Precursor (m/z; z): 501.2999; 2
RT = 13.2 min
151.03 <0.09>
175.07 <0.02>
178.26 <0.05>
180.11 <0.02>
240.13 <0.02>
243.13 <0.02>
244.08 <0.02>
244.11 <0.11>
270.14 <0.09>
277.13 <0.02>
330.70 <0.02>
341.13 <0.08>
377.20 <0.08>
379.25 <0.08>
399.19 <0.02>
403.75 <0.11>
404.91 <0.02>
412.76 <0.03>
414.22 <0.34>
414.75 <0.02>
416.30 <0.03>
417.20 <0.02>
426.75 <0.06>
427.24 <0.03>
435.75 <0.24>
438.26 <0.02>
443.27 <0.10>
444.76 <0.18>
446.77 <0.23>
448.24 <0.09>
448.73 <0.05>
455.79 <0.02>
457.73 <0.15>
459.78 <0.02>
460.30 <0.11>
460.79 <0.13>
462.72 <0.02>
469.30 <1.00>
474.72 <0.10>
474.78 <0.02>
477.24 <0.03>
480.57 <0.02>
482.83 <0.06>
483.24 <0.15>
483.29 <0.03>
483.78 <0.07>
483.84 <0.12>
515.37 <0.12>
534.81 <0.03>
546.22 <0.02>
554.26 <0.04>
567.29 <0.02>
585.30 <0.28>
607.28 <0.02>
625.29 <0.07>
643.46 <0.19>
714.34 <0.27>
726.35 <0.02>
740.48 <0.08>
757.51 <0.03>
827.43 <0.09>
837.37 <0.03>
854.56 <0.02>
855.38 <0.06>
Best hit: M(ox)PNKVRKI - confident
Molecular formula: C43H80N14O11S
Bond coverage: 6 of 7
From protein: Double-stranded RNA-specific adenosine deaminase (ADAR, P55265)
Measured neutral mass: 1000.585 Da
Residues the ladder does not order: R6-K7
Marked peaks:
151.03 <0.09> "none"
175.07 <0.02> "none"
178.26 <0.05> "none"
180.11 <0.02> "none"
240.13 <0.02> "none"
243.13 <0.02> "none"
244.08 <0.02> "none"
244.11 <0.11> "none"
270.14 <0.09> "none"
277.13 <0.02> "none"
330.70 <0.02> "none"
341.13 <0.08> "b3-H2O"
377.20 <0.08> "none"
379.25 <0.08> "y6++"
399.19 <0.02> "none"
403.75 <0.11> "none"
404.91 <0.02> "none"
412.76 <0.03> "none"
414.22 <0.34> "none"
414.75 <0.02> "none"
416.30 <0.03> "y3"
417.20 <0.02> "none"
426.75 <0.06> "b7-H2O++"
427.24 <0.03> "b7-NH3++"
435.75 <0.24> "b7++"
438.26 <0.02> "none"
443.27 <0.10> "none"
444.76 <0.18> "none"
446.77 <0.23> "none"
448.24 <0.09> "none"
448.73 <0.05> "none"
455.79 <0.02> "none"
457.73 <0.15> "none"
459.78 <0.02> "none"
460.30 <0.11> "none"
460.79 <0.13> "none"
462.72 <0.02> "none"
469.30 <1.00> "precursor-CH4SO++"
474.72 <0.10> "none"
474.78 <0.02> "none"
477.24 <0.03> "none"
480.57 <0.02> "none"
482.83 <0.06> "none"
483.24 <0.15> "none"
483.29 <0.03> "none"
483.78 <0.07> "none"
483.84 <0.12> "none"
515.37 <0.12> "y4"
534.81 <0.03> "none"
546.22 <0.02> "none"
554.26 <0.04> "none"
567.29 <0.02> "none"
585.30 <0.28> "none"
607.28 <0.02> "none"
625.29 <0.07> "none"
643.46 <0.19> "y5"
714.34 <0.27> "none"
726.35 <0.02> "none"
740.48 <0.08> "y6-NH3"
757.51 <0.03> "y6"
827.43 <0.09> "none"
837.37 <0.03> "none"
854.56 <0.02> "y7"
855.38 <0.06> "none"
Probably mixed in: SSLEHATEK (2+), giving b2 175.07, y3 377.20, b4 417.20, y4 448.24, b5 554.26, y5 585.30, b6 625.29, y6 714.34, y7 827.43, b8 855.38

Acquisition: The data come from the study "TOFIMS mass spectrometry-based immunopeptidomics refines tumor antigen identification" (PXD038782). The sample is from Homo sapiens. The study implements ion mobility timsTOF mass spectrometry for immunopeptidomics of HLA-presented peptides and compares it with orbitrap-based immunopeptidomics on benign and malignant primary samples of solid tissue and hematological origin. Benign tissue immunopeptidomes were used to build reference databases and to identify tumor antigens. Conditions of this sample: extract: HLA ligand immunoaffinity purification; method: Orbitrap Fusion Lumos DDA. Digestion enzyme: none used. Which fragmentation method? CID.